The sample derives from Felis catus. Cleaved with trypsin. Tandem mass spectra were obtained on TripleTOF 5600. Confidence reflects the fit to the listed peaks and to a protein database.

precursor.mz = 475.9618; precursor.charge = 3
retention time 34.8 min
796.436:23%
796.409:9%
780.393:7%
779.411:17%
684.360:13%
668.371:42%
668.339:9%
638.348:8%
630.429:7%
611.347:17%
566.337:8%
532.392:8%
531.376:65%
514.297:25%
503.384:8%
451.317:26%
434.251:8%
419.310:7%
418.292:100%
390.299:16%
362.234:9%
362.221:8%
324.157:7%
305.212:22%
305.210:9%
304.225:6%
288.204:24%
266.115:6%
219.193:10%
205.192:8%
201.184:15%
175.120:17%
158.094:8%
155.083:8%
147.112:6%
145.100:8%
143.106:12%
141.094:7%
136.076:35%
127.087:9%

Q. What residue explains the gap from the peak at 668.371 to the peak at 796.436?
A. They sit 128.065 apart, and that matches glutamine (Q) (residue mass 128.059).

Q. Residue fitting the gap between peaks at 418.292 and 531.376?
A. The gap equals 113.084 and corresponds to leucine or isoleucine (L/I), which has a residue mass of 113.084.

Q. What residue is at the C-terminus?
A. Arginine, symbol R.

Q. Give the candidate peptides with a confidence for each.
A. [iTRAQ8plex]-LLVQGPPELR (very high, 99%)

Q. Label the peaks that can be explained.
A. 175.120: y1, 288.204: y2, 514.297: y4, 611.347: y5, 668.371: y6, 796.436: y7, 418.292: b1, 531.376: b2, 158.094: y1-NH3, 779.411: y7-NH3, 390.299: a1, 503.384: a2, 127.087: int GP-CO, 155.083: int GP, 324.157: int PPE, 305.212: tag ion

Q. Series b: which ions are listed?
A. b1 and b2.

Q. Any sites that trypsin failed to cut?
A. Zero missed sites.